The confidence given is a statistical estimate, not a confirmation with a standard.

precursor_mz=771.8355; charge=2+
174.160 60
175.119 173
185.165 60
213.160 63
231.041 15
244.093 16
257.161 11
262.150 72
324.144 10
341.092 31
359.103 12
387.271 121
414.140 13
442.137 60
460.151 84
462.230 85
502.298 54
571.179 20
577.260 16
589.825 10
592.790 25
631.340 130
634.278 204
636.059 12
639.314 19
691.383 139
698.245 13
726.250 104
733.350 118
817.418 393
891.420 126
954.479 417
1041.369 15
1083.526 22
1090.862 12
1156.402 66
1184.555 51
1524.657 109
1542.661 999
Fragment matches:
  175.119 y1 +R
  387.271 y3 +LV
  502.298 y4 +D
  631.340 y5 +E
  817.418 y6 +W
  954.479 y7 +H
  1083.526 y8 +E
  1184.555 y9 +T
  592.790 y9 2+
  231.041 b2 +C[Pyro-carbamidomethyl]S
  359.103 b3 +Q
  460.151 b4 +T
  726.250 b6 +EH
  1041.369 b8 +WE
  1156.402 b9 +D
  257.161 y2-NH3
  341.092 b3-H2O
  442.137 b4-H2O
  571.179 b5-H2O
  1542.661 precursor
  185.165 int. LV-CO
  213.160 int. LV
  324.144 int. HW
Best match: C[Pyro-carbamidomethyl]SQTEHWEDLVR
Est. probability: 75%
Neutral mass: 1541.656 Da

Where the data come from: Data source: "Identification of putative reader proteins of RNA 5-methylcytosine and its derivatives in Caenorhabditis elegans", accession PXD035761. Sample origin: Caenorhabditis elegans. Sample details: material: whole worm lysate, RNA bait pulldown; time: gravid adult; medium: NGM plates with E. coli HB101. The protease used was trypsin. Recorded on Q Exactive. Fragment peaks have been charge-reduced to 1+ wherever their charge could be determined.